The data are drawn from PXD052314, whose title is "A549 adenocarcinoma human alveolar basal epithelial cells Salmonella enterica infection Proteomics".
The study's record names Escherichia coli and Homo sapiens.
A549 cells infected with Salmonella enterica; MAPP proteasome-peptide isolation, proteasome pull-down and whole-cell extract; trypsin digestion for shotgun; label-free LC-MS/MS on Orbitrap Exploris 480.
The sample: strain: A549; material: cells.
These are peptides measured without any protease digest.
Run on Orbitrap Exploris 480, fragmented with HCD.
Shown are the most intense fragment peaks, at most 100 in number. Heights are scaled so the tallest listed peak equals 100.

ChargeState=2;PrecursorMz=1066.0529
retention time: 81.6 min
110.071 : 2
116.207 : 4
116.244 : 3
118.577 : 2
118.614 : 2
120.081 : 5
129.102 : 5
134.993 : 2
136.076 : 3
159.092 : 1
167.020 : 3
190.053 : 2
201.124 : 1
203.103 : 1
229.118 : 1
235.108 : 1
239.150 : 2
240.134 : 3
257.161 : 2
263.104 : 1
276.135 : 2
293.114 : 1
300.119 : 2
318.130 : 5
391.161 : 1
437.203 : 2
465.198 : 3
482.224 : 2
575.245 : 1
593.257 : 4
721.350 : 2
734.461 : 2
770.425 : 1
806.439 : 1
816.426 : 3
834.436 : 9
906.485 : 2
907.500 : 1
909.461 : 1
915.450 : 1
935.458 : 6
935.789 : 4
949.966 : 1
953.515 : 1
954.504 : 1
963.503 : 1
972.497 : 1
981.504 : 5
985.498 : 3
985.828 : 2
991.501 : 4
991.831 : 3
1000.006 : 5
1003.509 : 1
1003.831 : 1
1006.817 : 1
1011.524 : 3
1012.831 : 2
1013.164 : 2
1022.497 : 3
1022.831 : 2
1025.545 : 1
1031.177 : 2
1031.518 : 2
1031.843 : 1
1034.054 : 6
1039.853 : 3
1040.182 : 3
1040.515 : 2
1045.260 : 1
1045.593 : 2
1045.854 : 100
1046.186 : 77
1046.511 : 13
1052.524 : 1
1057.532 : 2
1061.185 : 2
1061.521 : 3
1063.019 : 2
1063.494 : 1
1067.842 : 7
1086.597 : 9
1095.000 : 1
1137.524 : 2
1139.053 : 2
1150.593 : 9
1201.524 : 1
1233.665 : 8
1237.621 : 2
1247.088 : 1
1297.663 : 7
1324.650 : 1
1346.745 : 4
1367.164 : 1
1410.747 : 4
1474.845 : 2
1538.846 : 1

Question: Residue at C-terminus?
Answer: L/I = leucine or isoleucine.

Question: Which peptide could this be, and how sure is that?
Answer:
1) TTDFQKIFPM[+15.9949]GDRLYIGL 99%

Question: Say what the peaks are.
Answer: 120.081 = imm F, 136.076 = imm Y, 203.103 = b2, 300.119 = b3-H2O, 318.130 = b3, 437.203 = a4, 465.198 = b4, 575.245 = b5-H2O, 593.257 = b5, 721.350 = b6, 734.461 = y6, 806.439 = a7, 816.426 = b7-H2O, 834.436 = b7, 915.450 = b15++, 953.515 = a8, 963.503 = b8-H2O, 981.504 = b8, 991.501 = b17-H2O++, 1034.054 = p-CH4SO++, 1057.532 = p-NH3++, 1086.597 = y10-CH4SO, 1150.593 = y10, 1233.665 = y11-CH4SO, 1297.663 = y11, 1346.745 = y12-CH4SO, 1410.747 = y12, 1474.845 = y13-CH4SO, 1538.846 = y13